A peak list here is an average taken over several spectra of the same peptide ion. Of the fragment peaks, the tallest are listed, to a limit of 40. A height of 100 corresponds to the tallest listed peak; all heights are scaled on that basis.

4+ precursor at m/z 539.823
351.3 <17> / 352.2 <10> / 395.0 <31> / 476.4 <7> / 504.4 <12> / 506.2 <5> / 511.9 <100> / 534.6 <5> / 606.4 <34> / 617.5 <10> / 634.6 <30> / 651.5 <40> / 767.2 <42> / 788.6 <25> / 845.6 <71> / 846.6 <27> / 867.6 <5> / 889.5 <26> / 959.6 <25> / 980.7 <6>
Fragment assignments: 395.0 (y6 2+), 506.2 (y14-NH3 3+), 511.9 (y14 3+), 606.4 (b6-H2O), 634.6 (y11 2+), 651.5 (y5), 767.2 (y14 2+), 788.6 (y6), 845.6 (y7), 846.6 (y7 13C), 889.5 (b9)
Assignment: TQLPPSPPAIPVLGHLHLLR (prob. 90%)
Modified residues: none | Explained intensity: 82% | Bonds covered: 5 of 19 | Order not fixed by the main ion series: T1-S6, P7-A9, I10-L13, L16-R20

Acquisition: Sample species: Zea mays. Precursors were fragmented using HCD. Expect fragment mass errors of up to 0.5 m/z.